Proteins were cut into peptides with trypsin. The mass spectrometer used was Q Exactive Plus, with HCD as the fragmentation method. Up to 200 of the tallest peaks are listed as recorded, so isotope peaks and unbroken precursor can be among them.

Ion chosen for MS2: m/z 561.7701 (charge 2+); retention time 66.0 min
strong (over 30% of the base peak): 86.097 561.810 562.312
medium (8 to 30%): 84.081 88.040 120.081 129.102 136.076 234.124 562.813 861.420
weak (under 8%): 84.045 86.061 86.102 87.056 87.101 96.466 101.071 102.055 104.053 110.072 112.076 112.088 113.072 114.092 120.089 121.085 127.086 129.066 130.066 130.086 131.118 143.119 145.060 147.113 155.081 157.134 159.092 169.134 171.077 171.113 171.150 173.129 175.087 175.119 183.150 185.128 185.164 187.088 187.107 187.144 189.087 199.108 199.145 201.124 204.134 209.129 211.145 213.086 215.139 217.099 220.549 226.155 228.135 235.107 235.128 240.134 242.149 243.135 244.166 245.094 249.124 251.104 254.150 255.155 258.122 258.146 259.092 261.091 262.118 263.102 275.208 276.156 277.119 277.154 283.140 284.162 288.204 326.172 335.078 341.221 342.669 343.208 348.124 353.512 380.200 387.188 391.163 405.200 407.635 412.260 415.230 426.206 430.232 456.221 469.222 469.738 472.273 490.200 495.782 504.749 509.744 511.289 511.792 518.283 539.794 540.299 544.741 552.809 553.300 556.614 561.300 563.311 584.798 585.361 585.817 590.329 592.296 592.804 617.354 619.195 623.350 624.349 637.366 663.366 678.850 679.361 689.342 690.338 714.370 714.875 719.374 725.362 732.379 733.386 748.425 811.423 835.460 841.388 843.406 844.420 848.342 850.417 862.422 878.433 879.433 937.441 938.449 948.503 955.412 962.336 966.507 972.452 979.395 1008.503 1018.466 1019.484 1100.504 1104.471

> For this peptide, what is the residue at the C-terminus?
Lysine (K)

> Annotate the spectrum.
147.113 y1 +K
276.156 y2 +E
405.200 y3 +E
518.283 y4 +I
617.354 y5 +V
732.379 y6 +D
861.420 y7 +E
504.749 y8²⁺ +F
262.118 b2 +NF
391.163 b3 +E
129.102 y1-H2O
130.086 y1-NH3
258.146 y2-H2O
387.188 y3-H2O
714.370 y6-H2O
843.406 y7-H2O
245.094 b2-NH3
87.056 a1
234.124 a2
84.045 Imm-E-H2O
84.081 Imm-K-NH3
86.097 Imm-L/I
88.040 Imm-D
102.055 Imm-E
120.081 Imm-F
87.101 Imm-L/I isotope
121.085 Imm-F isotope
235.128 a2 isotope
733.386 y6 isotope
862.422 y7 isotope

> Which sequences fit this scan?
NFEDVIEEK - near certain, 99%

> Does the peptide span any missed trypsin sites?
None.

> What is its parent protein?
Bcmo-2 (WBGene00111945, A0A2A6CWM8, Pristionchus pacificus), residues 10 to 18.

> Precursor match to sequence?
Since the calculated m/z is 561.7693, the error works out to +1.4 ppm.

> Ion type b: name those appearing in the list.
b2 and b3.